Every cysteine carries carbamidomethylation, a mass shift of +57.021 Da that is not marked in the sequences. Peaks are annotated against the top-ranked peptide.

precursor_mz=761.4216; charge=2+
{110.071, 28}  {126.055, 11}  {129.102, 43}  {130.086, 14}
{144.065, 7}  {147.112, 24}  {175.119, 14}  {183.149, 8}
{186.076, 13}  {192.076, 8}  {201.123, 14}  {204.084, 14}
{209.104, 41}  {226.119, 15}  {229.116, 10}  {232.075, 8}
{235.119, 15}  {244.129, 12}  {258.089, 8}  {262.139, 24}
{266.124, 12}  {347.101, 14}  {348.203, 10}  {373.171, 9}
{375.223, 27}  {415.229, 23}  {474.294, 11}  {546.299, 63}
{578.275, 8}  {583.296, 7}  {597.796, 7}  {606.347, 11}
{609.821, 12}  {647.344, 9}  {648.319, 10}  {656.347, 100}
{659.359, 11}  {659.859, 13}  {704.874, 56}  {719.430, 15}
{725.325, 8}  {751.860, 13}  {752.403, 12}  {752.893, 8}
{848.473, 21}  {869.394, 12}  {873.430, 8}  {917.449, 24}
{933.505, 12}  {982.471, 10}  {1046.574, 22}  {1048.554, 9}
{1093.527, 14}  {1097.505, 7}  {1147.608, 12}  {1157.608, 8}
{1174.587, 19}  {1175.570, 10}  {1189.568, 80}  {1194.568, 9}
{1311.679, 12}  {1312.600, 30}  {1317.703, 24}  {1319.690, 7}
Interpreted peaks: 147.112: y1, 262.139: y2, 375.223: y3, 474.294: y4, 1046.574: y9, 1311.679: y11, 656.347: y11++, 704.874: y12++, 348.203: b3, 1147.608: b10, 129.102: y1-H2O, 130.086: y1-NH3, 244.129: y2-H2O, 1157.608: y10-NH3, 647.344: y11-H2O++, 917.449: b8-H2O, 183.149: a2, 373.171: int(KDE), 110.071: immonium H
Proposed peptide: IPHQSKDEIVLDK
Certainty: 90%
Mods: none | Theoretical neutral mass: 1520.8199 Da | Matched intensity: 39% | Measured neutral mass: 1520.829 Da

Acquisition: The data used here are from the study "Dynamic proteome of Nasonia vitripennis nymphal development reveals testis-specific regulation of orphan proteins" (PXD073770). Sample species: Nasonia vitripennis. Digestion of the proteins employed trypsin. Note that the instrument was Q Exactive HF.